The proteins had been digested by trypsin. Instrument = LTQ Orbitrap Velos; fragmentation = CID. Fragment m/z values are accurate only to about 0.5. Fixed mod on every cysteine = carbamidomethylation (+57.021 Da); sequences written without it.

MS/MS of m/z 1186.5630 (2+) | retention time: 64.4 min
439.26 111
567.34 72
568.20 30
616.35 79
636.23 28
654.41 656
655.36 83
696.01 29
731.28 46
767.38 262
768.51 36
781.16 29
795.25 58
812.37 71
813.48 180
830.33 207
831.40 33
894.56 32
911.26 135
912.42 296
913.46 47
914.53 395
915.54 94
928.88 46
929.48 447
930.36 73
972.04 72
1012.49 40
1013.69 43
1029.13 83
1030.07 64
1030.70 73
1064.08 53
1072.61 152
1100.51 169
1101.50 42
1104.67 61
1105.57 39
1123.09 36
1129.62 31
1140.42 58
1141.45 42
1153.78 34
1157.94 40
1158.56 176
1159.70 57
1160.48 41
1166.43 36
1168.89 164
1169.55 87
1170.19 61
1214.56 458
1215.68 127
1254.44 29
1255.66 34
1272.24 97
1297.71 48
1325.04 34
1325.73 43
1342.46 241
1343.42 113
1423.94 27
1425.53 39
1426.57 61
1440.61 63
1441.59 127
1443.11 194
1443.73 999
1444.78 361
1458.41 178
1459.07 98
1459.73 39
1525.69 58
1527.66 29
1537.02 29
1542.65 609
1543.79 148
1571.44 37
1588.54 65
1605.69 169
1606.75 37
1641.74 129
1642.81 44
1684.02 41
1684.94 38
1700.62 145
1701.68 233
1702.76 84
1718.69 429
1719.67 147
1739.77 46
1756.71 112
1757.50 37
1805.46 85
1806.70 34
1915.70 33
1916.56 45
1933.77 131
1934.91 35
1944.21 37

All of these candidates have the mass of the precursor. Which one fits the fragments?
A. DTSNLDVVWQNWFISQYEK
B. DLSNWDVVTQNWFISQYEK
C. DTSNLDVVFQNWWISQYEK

Result: B, DLSNWDVVTQNWFISQYEK.

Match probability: 0.99
Interpreted peaks: {"y3 +YEK": 439.26, "y4 +Q": 567.34, "y5 +S": 654.41, "y6 +I": 767.38, "y7 +F": 914.53, "y8 +W": 1100.51, "y9 +N": 1214.56, "y10 +Q": 1342.46, "y11 +T": 1443.73, "y12 +V": 1542.65, "y13 +V": 1641.74, "y14 +D": 1756.71, "y15++ +W": 972.04, "y16++ +N": 1029.13, "y17++ +S": 1072.61, "b5": 616.35, "b6 +D": 731.28, "b7 +V": 830.33, "b8 +V": 929.48, "b10 +TQ": 1158.56, "b12 +NW": 1458.41, "b13 +F": 1605.69, "b14 +I": 1718.69, "b16 +SQ": 1933.77, "y5-H2O": 636.23, "y10-NH3": 1325.73, "y11-H2O": 1425.53, "y11-NH3": 1426.57, "y12-NH3": 1525.69, "y14-NH3": 1739.77, "b7-H2O": 812.37, "b7-NH3": 813.48, "b8-H2O": 911.26, "b8-NH3": 912.42, "b9-H2O": 1012.49, "b10-H2O": 1140.42, "b11-H2O": 1254.44, "b11-NH3": 1255.66, "b12-H2O": 1440.61, "b12-NH3": 1441.59, "b13-NH3": 1588.54, "b14-H2O": 1700.62, "b14-NH3": 1701.68, "y4 iso1": 568.20, "y5 iso1": 655.36, "y6 iso1": 768.51, "b7 iso1": 831.40, "b8-NH3 iso1": 913.46, "y7 iso1": 915.54, "b8 iso1": 930.36, "y8 iso1": 1101.50, "b10 iso1": 1159.70, "y9 iso1": 1215.68, "y10 iso1": 1343.42, "y11 iso1": 1444.78, "y12 iso1": 1543.79, "b13 iso1": 1606.75, "y13 iso1": 1642.81, "b14-NH3 iso1": 1702.76, "b14 iso1": 1719.67, "b16 iso1": 1934.91}